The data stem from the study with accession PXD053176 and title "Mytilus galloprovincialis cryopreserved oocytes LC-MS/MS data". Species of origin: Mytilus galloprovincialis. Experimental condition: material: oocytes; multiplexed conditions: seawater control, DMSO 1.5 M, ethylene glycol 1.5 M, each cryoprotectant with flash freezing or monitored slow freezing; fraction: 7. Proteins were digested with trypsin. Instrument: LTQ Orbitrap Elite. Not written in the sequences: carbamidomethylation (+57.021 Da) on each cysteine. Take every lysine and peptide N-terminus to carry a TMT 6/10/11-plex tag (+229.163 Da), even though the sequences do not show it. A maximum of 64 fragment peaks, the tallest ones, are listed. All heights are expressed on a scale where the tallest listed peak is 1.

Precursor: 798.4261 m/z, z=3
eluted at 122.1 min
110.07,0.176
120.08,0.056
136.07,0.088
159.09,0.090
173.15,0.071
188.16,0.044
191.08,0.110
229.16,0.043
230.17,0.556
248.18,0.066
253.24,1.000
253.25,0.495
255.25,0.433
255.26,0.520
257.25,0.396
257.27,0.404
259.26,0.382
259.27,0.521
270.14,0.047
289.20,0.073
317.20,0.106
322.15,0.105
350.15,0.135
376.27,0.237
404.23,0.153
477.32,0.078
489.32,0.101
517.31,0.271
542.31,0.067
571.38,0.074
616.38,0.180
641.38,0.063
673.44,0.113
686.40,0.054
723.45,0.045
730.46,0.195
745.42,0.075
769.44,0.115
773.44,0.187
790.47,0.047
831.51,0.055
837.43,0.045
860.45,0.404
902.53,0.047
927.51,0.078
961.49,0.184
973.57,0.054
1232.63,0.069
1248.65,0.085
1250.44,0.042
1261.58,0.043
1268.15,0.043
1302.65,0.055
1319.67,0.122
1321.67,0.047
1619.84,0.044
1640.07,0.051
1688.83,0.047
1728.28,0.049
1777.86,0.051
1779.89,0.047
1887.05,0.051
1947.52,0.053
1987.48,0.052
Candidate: SSLVEDTIASFSHSGNRK (high, 99%)
Elemental formula: C97[13C]8H171N27[15N]2O34
Monoisotopic mass: 2392.2752 Da
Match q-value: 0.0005
Annotated peaks:
110.07,0.176 "Imm-H"
120.08,0.056 "Imm-F"
136.07,0.088 "unassigned"
159.09,0.090 "unassigned"
173.15,0.071 "unassigned"
188.16,0.044 "unassigned"
191.08,0.110 "unassigned"
229.16,0.043 "unassigned"
230.17,0.556 "whole tag"
248.18,0.066 "unassigned"
253.24,1.000 "unassigned"
253.25,0.495 "unassigned"
255.25,0.433 "unassigned"
255.26,0.520 "unassigned"
257.25,0.396 "unassigned"
257.27,0.404 "unassigned"
259.26,0.382 "unassigned"
259.27,0.521 "unassigned"
270.14,0.047 "unassigned"
289.20,0.073 "a(1)"
317.20,0.106 "b(1)"
322.15,0.105 "unassigned"
350.15,0.135 "unassigned"
376.27,0.237 "y(1)"
404.23,0.153 "b(2)"
477.32,0.078 "unassigned"
489.32,0.101 "a(3)"
517.31,0.271 "b(3)"
542.31,0.067 "unassigned"
571.38,0.074 "unassigned"
616.38,0.180 "b(4)"
641.38,0.063 "unassigned"
673.44,0.113 "unassigned"
686.40,0.054 "y(4)-17"
723.45,0.045 "unassigned"
730.46,0.195 "unassigned"
745.42,0.075 "b(5)"
769.44,0.115 "unassigned"
773.44,0.187 "y(5)-17"
790.47,0.047 "y(5)"
831.51,0.055 "unassigned"
837.43,0.045 "unassigned"
860.45,0.404 "b(6)"
902.53,0.047 "unassigned"
927.51,0.078 "unassigned"
961.49,0.184 "b(7)"
973.57,0.054 "unassigned"
1232.63,0.069 "unassigned"
1248.65,0.085 "y(9)"
1250.44,0.042 "unassigned"
1261.58,0.043 "unassigned"
1268.15,0.043 "unassigned"
1302.65,0.055 "y(10)-17"
1319.67,0.122 "unassigned"
1321.67,0.047 "unassigned"
1619.84,0.044 "unassigned"
1640.07,0.051 "unassigned"
1688.83,0.047 "unassigned"
1728.28,0.049 "unassigned"
1777.86,0.051 "unassigned"
1779.89,0.047 "unassigned"
1887.05,0.051 "unassigned"
1947.52,0.053 "unassigned"
1987.48,0.052 "unassigned"